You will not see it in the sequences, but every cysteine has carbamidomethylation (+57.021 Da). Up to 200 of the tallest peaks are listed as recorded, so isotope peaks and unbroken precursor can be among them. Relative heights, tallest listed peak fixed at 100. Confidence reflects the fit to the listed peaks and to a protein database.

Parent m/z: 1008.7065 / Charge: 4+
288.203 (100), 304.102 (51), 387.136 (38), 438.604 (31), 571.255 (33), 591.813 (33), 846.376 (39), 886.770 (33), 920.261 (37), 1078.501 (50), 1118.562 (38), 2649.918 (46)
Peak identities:
- 288.203: y2
- 1078.501: y8
- 387.136: b3
- 571.255: b5
- 846.376: b7
Candidate: CPEALFQPSFLGMESCGIHETTFNSIMK[Acetyl]CDVDIR
Estimated confidence: toss-up, 60%
Lower-ranked matches: something unlisted - toss-up, 40%
Observed mass: 4030.797 Da

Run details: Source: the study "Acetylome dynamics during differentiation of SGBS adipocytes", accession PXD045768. The sample originates from Homo sapiens. The sample: strain: SGBS; material: differentiating adipocytes (cells); treatment: adipogenic differentiation; extract: acetyl-lysine immunoaffinity enriched peptides. Proteolysis was carried out with trypsin. Instrument: Q Exactive HF.